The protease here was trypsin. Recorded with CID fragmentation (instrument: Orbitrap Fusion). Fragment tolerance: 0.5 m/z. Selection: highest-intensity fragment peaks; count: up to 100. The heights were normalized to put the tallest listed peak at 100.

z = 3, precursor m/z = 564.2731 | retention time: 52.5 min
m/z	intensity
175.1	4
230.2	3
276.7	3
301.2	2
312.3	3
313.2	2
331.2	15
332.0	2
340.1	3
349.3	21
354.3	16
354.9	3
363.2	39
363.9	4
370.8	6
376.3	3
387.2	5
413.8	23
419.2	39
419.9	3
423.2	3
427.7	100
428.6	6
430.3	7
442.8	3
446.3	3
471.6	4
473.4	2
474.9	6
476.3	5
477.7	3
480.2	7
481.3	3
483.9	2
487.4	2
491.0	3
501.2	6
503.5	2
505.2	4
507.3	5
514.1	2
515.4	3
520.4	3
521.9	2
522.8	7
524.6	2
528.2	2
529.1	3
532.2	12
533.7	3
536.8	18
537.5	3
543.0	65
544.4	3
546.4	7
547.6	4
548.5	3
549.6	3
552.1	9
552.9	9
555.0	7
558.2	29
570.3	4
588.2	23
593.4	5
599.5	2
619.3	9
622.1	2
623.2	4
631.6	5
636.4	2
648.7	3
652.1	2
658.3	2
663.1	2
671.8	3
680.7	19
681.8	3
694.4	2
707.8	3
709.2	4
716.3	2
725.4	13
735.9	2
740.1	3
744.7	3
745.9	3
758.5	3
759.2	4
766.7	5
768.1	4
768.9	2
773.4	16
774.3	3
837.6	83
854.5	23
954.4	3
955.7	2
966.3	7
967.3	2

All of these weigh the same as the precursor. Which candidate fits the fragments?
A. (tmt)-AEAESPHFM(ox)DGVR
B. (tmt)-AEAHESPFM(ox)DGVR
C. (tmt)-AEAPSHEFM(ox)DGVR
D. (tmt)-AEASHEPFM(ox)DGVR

(tmt)-AEASHEPFM(ox)DGVR, candidate D.

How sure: near certain, 99%
Peak assignments:
175.1	y1
301.2	b1
331.2	y3
363.2	b5^2+
419.2	y7^2+
427.7	b6^2+
430.3	b2
446.3	y4
552.1	y9^2+
588.2	b4
593.4	y5
680.7	b10^2+
725.4	b5
837.6	y7
854.5	b6